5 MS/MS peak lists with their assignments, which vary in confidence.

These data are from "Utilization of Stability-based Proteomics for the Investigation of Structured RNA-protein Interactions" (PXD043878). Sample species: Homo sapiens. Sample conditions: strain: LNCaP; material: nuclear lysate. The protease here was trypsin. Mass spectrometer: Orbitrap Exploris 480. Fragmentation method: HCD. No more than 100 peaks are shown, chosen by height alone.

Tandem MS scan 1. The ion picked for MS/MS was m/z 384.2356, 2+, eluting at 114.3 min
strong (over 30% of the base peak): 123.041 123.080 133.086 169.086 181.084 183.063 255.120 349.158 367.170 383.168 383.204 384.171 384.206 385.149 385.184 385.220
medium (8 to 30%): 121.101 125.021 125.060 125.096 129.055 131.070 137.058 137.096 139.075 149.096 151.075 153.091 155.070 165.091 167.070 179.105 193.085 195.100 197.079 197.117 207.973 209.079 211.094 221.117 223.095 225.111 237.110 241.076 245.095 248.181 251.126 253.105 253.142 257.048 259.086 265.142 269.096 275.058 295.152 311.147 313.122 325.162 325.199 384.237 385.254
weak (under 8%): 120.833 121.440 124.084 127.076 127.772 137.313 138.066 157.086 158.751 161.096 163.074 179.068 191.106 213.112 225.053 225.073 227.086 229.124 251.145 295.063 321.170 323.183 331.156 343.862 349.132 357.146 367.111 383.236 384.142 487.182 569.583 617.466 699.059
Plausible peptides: unidentified

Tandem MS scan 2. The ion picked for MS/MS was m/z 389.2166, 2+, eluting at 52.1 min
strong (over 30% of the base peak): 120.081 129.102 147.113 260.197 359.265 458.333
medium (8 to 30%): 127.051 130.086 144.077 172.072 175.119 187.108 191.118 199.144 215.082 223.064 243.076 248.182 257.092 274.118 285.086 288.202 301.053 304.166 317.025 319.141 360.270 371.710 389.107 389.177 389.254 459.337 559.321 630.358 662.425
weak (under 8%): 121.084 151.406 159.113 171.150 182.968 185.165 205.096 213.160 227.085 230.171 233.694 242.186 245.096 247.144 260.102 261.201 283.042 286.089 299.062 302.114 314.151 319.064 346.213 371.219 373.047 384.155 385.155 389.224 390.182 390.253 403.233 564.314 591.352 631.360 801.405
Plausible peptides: none found

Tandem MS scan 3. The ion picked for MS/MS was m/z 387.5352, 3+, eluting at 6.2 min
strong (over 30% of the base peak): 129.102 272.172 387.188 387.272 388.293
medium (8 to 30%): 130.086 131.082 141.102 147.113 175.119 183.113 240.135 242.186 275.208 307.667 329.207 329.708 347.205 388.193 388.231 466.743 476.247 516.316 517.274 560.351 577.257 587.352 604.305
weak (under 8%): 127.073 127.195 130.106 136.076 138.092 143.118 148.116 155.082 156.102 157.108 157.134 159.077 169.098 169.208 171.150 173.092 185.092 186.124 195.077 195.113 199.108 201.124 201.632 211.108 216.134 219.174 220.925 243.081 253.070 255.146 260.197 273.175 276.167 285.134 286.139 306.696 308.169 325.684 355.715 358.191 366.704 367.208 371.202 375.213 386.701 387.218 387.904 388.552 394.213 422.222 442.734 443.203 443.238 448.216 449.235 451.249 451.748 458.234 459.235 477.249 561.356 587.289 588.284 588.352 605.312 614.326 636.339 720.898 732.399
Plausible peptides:
#1 EVAEKQEATR | high
Modified residues: none; Calculated mass: 1159.5833 Da; Precursor mass error: +0.4 ppm; Residues whose order the peaks leave open: E1-V2, A3-E4
Annotated peaks: 175.119 -> y1 +R; 276.167 -> y2 +T; 347.205 -> y3 +A; 476.247 -> y4 +E; 604.305 -> y5 +Q; 732.399 -> y6 +K; 366.704 -> y6^2; 466.743 -> y8^2 +AE; 157.108 -> y1-18; 458.234 -> y4-18; 358.191 -> y6-17^2; 422.222 -> y7-18^2; 211.108 -> b2-18; 201.124 -> a2; 367.208 -> y6^2+i; 477.249 -> y4+i; 605.312 -> y5+i

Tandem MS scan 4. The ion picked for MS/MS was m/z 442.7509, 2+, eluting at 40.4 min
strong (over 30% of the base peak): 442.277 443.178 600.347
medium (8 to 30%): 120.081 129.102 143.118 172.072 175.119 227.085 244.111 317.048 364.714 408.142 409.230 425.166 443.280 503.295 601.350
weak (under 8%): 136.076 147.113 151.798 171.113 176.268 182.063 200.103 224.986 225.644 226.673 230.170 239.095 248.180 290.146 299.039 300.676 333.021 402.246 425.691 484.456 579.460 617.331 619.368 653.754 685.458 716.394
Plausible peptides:
#1 GNIPTLNR | medium
Annotated peaks: 175.119 -> y1 +R; 402.246 -> y3 +LN; 503.295 -> y4 +T; 600.347 -> y5 +P; 300.676 -> y5^2; 172.072 -> b2 +GN; 601.350 -> y5+i

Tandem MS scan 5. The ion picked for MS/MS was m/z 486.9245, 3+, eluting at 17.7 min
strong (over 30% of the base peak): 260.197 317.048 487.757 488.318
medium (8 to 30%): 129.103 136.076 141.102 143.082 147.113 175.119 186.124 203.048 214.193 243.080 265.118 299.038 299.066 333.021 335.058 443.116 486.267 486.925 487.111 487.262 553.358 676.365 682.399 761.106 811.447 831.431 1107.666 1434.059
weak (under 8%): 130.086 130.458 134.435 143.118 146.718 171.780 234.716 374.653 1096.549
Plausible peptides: unidentified